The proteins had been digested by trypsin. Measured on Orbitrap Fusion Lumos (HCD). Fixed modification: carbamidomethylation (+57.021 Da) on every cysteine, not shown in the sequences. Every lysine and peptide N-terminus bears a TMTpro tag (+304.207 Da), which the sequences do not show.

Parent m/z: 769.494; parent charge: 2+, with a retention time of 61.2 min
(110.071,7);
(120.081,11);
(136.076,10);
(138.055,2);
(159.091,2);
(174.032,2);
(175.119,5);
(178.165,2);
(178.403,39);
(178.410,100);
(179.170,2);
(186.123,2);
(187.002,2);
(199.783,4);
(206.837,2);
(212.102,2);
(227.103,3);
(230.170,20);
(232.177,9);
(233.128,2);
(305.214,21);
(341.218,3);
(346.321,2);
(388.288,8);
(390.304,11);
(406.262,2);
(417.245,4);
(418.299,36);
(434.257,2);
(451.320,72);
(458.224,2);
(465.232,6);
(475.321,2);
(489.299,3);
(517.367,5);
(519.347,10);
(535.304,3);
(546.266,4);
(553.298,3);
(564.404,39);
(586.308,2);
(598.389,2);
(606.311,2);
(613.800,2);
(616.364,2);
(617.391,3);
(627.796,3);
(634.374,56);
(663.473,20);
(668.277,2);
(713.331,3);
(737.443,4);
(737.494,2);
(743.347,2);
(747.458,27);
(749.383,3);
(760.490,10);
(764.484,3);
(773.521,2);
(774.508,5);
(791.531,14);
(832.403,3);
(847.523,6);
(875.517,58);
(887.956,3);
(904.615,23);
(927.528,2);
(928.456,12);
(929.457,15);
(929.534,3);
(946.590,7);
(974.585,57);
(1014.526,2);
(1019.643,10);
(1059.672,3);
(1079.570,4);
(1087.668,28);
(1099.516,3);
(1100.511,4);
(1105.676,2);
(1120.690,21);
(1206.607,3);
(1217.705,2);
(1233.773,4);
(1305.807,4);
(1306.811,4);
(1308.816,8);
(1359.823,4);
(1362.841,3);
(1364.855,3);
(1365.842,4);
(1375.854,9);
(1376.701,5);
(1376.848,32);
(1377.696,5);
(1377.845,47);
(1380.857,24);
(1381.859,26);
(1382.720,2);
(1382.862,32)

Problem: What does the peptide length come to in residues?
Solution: 8 residues in total.

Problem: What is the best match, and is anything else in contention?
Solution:
  LTDLQVIK: 99%

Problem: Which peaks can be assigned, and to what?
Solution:
ion	m/z
y1	451.320
y2	564.404
y3	663.473
y4	791.531
y5	904.615
y6	1019.643
y7	1120.690
b1	418.299
b2	519.347
b3	634.374
b4	747.458
b5	875.517
b6	974.585
b7	1087.668
y4-H2O	773.521
y4-NH3	774.508
b3-H2O	616.364
a1	390.304
a5	847.523
a6	946.590
a7	1059.672
p-H2O^2	760.490
int. LQV	341.218
int. TDLQ	458.224
tag ion	305.214

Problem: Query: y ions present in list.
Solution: y1, y2, y3, y4, y5, y6 and y7.

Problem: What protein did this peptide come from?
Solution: Nesprin-2 (SYNE2, Q8WXH0), residues 1156 to 1163.